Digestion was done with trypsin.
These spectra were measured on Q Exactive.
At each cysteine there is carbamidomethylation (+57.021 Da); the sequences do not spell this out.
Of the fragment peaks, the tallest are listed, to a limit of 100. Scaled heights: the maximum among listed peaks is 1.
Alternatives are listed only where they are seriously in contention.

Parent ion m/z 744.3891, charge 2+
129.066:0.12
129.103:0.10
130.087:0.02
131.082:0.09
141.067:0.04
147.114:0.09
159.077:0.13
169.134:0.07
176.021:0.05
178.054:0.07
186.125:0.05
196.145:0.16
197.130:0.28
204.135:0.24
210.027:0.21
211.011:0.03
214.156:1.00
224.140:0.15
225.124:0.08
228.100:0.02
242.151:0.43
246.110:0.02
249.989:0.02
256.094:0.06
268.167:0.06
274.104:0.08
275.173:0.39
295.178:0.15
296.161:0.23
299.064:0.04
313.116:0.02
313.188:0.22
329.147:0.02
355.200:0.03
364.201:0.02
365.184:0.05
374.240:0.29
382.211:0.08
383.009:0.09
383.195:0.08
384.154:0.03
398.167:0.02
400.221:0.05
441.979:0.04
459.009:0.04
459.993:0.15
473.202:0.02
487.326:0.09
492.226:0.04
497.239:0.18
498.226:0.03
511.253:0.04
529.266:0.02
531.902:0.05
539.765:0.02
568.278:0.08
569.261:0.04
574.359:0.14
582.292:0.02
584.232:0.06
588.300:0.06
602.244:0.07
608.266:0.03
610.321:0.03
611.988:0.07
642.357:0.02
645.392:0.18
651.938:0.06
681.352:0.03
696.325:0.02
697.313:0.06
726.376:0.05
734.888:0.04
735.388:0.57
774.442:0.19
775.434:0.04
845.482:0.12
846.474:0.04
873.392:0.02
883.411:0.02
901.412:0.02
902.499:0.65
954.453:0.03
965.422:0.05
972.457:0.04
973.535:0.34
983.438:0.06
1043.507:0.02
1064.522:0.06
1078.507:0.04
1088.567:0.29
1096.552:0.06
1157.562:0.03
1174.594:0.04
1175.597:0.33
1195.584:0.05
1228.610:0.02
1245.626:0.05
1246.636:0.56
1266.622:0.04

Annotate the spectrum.
- internal AG, 129.066
- y1-H2O, 129.103
- y1-NH3, 130.087
- internal AS-CO, 131.082
- internal AS-H2O, 141.067
- y1, 147.114
- internal AS, 159.077
- y2-H2O, 186.125
- y2, 204.135
- a2, 214.156
- b2-H2O, 224.140
- b2-NH3, 225.124
- b2, 242.151
- internal ASN[Deamidated]-H2O, 256.094
- internal ASN[Deamidated], 274.104
- y3, 275.173
- b3-H2O, 295.178
- b3-NH3, 296.161
- b3, 313.188
- internal AGAE, 329.147
- y4, 374.240
- b4-H2O, 382.211
- b4-NH3, 383.195
- b4, 400.221
- y5, 487.326
- b5-H2O, 497.239
- b5-NH3, 498.226
- b6-H2O, 568.278
- b6-NH3, 569.261
- y6, 574.359
- y13++, 588.300
- y7, 645.392
- b8-NH3, 697.313
- precursor-H2O++, 735.388
- y8, 774.442
- y9, 845.482
- y10, 902.499
- y11, 973.535
- y12, 1088.567
- y13, 1175.597
- y14, 1246.636

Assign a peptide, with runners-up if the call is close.
QIASN[Deamidated]AGAEASIVAGK
Assignment confidence: secure, 99%
Runners-up: none found

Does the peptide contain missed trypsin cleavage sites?
It has none.

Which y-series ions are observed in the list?
y1, y2, y3, y4, y5, y6, y7, y8, y9, y10, y11, y12, y13 and y14.